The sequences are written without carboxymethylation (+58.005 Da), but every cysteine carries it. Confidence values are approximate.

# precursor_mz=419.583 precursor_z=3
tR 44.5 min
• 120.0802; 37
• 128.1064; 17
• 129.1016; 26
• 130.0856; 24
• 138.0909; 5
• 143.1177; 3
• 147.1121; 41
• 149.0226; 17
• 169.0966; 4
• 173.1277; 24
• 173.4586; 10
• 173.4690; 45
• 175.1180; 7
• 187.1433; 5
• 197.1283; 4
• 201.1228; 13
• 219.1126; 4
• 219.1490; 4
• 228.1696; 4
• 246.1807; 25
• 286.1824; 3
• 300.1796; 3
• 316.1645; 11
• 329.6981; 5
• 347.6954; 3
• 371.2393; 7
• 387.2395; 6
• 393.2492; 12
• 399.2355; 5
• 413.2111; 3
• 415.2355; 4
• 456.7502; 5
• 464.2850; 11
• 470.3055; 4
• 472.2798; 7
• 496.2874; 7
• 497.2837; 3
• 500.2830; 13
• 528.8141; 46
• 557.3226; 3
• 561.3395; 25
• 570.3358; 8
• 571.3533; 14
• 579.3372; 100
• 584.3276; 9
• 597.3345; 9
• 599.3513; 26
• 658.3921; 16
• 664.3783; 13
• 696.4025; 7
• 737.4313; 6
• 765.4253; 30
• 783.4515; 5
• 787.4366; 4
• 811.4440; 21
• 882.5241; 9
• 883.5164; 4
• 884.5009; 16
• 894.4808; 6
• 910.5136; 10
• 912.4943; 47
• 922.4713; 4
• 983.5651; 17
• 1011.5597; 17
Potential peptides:
#1 VTLREPPAFVK - 0.99
Share of listed intensity explained: 63%
Backbone bonds with an ion: 9 of 10
Measured neutral mass: 1255.727 Da
Peak assignments:
mz,ion
120.0802,immonium F
129.1016,y1-H2O+
130.0856,y1-NH3+
147.1121,y1+
169.0966,int. PA
173.1277,a2+
197.1283,y3++
201.1228,b2+
219.1126,int. AF
228.1696,y2-H2O+
246.1807,y2+
300.1796,b5++
316.1645,int. PAF
329.6981,y6++
371.2393,int. TLR
393.2492,y3+
399.2355,int. LRE
415.2355,int. PAFV
464.2850,y4+
470.3055,b4+
496.2874,int. LREP
497.2837,b9-H2O++
500.2830,int. TLRE
528.8141,y9++
561.3395,y5+
570.3358,y10-H2O++
571.3533,a5+
579.3372,y10++
599.3513,b5+
658.3921,y6+
696.4025,b6+
787.4366,y7+
983.5651,a9+
1011.5597,b9+

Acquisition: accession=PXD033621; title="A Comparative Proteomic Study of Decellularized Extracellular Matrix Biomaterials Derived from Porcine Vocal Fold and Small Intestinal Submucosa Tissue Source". The sample material stems from Sus scrofa. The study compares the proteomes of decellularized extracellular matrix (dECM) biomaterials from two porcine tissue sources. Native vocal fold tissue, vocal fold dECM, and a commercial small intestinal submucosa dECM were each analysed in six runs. Vocal fold dECM made by NaCl lysis, nuclease and isopropanol washes, then cryomilling. Lysates run as a single stacking gel band, reduced with DTT, alkylated with iodoacetic acid, trypsin digested. Nano-LC C18 3 h gradient, Orbitrap Fusion, HCD top speed. Sample details: material: vocal fold; treatment: decellularized. Digestion protease: trypsin. For these measurements the instrument was Orbitrap Fusion.